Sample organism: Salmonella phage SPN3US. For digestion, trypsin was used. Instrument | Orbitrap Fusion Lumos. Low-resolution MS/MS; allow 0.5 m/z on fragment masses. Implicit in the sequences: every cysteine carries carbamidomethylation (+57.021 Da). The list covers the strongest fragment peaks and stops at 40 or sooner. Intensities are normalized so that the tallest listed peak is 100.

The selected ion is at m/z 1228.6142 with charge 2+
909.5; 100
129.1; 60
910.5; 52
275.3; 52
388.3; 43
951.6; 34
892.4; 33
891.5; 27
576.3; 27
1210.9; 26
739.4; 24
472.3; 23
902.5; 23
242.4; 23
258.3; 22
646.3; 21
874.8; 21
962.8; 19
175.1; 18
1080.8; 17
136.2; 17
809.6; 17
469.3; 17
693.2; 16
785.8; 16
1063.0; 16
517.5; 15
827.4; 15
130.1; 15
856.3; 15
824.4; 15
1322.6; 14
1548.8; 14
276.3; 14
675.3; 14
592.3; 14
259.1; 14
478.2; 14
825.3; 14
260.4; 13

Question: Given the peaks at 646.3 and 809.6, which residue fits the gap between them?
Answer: The spacing of 163.3 matches tyrosine (Y), whose residue mass is 163.1.

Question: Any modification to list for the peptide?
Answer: No reportable modification.

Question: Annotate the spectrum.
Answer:
y2 +KK: 275.3
y3 +L: 388.3
y4 +E: 517.5
y5 +E: 646.3
y6 +Y: 809.6
y8 +AA: 951.6
y9 +E: 1080.8
y11 +EI: 1322.6
b5: 478.2
b6 +N: 592.3
b7 +T: 693.2
b9 +TD: 909.5
b16 2+: 824.4
y1-H2O: 129.1
y2-NH3: 258.3
b7-H2O: 675.3
b9-H2O: 891.5
b9-NH3: 892.4
a15: 1548.8
Y immonium: 136.2
b9 isotope: 910.5

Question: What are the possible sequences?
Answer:
1) LGYSGNTTDPKEIEAAYEELKK, probability 99%

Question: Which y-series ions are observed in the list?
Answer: y2, y3, y4, y5, y6, y8, y9 and y11.

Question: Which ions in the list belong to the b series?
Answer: b5, b6, b7, b9 and b16.

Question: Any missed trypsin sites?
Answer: Total missed: 2 (after K11 and K21).